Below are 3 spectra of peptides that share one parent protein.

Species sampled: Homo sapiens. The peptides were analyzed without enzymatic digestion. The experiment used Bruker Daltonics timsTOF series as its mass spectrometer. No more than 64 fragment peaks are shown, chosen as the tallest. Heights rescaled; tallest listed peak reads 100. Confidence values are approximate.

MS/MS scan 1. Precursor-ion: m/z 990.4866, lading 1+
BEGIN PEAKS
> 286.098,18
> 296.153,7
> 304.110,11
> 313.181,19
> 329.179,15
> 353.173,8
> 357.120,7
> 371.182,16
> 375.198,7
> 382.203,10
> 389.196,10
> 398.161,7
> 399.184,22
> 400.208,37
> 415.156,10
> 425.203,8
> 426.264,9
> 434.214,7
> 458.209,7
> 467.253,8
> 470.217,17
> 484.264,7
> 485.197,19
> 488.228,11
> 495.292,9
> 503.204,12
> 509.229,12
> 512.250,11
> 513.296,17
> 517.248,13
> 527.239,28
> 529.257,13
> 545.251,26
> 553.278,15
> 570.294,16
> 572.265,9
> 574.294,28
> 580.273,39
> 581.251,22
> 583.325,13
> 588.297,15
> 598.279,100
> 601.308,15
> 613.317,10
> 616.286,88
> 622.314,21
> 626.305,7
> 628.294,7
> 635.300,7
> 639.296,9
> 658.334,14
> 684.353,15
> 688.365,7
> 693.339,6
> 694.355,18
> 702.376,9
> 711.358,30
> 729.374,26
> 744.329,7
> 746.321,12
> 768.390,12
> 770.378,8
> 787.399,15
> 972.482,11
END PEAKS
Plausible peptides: {"SESIQALGW": "firm"}
Fragment matches: 304.110: b3+, 313.181: int(IQA), 329.179: int(SIQ), 375.198: y3+, 399.184: b4-H2O+, 400.208: int(SIQA), 426.264: int(IQAL), 517.248: a5+, 527.239: b5-H2O+, 545.251: b5+, 574.294: y5+, 588.297: a6+, 598.279: b6-H2O+, 616.286: b6+, 711.358: b7-H2O+, 729.374: b7+

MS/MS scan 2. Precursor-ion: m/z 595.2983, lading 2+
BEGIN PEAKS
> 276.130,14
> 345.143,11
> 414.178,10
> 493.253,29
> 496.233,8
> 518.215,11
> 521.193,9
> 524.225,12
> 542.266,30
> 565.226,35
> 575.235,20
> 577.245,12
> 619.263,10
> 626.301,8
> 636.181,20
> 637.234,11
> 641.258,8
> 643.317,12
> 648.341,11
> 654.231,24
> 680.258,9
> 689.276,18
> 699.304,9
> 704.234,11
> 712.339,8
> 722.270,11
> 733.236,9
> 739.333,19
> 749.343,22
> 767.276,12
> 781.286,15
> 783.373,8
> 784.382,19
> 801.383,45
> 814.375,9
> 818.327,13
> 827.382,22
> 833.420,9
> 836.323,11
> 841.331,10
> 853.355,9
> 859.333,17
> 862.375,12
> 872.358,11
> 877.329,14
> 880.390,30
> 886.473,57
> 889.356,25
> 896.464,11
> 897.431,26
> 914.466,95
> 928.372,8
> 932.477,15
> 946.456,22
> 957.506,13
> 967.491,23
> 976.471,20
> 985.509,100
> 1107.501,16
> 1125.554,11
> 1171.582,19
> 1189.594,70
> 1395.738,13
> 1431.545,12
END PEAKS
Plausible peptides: {"KEFHTTGLAW": "firm"}
Fragment matches: 276.130: y2+, 414.178: int(EFH), 493.253: b9++, 542.266: b4+, 626.301: b5-NH3+, 643.317: b5+, 648.341: y6+, 783.373: b7-H2O+, 801.383: b7+, 886.473: a8+, 896.464: b8-H2O+, 897.431: b8-NH3+, 914.466: b8+, 932.477: y8+, 957.506: a9+, 967.491: b9-H2O+, 985.509: b9+, 1189.594: parent+

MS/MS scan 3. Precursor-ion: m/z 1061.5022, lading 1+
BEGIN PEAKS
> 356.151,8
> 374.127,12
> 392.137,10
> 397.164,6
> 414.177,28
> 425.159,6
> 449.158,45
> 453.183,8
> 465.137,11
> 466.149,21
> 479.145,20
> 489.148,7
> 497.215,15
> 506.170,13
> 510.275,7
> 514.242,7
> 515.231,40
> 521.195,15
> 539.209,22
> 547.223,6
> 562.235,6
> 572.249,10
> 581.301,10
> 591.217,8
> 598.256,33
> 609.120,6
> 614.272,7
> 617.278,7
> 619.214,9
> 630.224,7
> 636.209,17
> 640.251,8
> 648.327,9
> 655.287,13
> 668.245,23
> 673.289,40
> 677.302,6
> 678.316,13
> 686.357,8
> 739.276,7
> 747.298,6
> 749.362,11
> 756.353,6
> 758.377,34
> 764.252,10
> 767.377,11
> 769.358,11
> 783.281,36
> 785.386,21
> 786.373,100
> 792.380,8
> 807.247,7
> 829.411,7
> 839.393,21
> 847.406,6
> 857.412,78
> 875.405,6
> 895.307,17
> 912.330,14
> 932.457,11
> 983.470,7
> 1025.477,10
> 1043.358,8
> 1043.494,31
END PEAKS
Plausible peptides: {"EFHTTGLAW": "firm"}
Fragment matches: 414.177: b3+, 497.215: b4-H2O+, 515.231: b4+, 598.256: b5-H2O+, 648.327: y6+, 655.287: b6-H2O+, 673.289: b6+, 758.377: a7+, 767.377: y7-H2O+, 785.386: y7+, 786.373: b7+, 829.411: a8+, 839.393: b8-H2O+, 857.412: b8+, 932.457: y8+, 1043.494: parent-H2O+

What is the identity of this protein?
Adenylyl cyclase-associated protein 1 (CAP1, Q01518).

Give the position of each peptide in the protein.
SESIQALGW (135-143), KEFHTTGLAW (198-207), EFHTTGLAW (199-207).

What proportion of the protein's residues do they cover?
Residue count: 19 covered of 475 total (4%).